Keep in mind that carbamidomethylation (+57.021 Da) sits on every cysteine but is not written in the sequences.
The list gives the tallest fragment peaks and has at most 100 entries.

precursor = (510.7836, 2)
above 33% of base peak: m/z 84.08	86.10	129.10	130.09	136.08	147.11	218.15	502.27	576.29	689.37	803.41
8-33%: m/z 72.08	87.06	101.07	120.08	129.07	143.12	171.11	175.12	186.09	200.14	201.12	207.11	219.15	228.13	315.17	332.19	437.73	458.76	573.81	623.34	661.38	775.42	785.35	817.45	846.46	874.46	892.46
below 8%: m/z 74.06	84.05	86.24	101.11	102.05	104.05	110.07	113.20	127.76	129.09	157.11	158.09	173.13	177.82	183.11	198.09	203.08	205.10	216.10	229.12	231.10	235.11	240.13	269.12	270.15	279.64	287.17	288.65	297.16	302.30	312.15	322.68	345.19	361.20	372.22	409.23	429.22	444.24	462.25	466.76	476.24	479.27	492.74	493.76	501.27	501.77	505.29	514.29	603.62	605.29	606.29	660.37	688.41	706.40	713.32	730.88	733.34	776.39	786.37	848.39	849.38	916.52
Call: RGFTNINAK - confident
PTMs: none
Formula: C44H73N15O13
Theoretical neutral mass: 1019.5512 Da
Share of listed intensity explained: 66%
Bond coverage: 6 of 8
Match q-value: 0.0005
Precursor neutral mass: 1019.553 Da
Stretches of unproven order: R1-F3
Annotated peaks: y1 = 147.11, y2 = 218.15, y3 = 332.19, y6 = 660.37, b3 = 361.20, b4 = 462.25, b5 = 576.29, b5++ = 288.65, b6 = 689.37, b6++ = 345.19, b7 = 803.41, b8 = 874.46, b8++ = 437.73, y1-H2O = 129.10, y1-NH3 = 130.09, y2-H2O = 200.14, y2-NH3 = 201.12, y3-NH3 = 315.17, b5-H2O++ = 279.64, a6 = 661.38, a7 = 775.42, a8 = 846.46, precursor-NH3++ = 502.27, int(NA-CO) = 158.09, int(NA) = 186.09, int(TN-H2O) = 198.09, int(TN) = 216.10, int(NI) = 228.13, immonium T = 74.06, immonium K-NH3 = 84.08, immonium L/I = 86.10, immonium N = 87.06, immonium K = 101.11, immonium F = 120.08

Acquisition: enzyme=trypsin.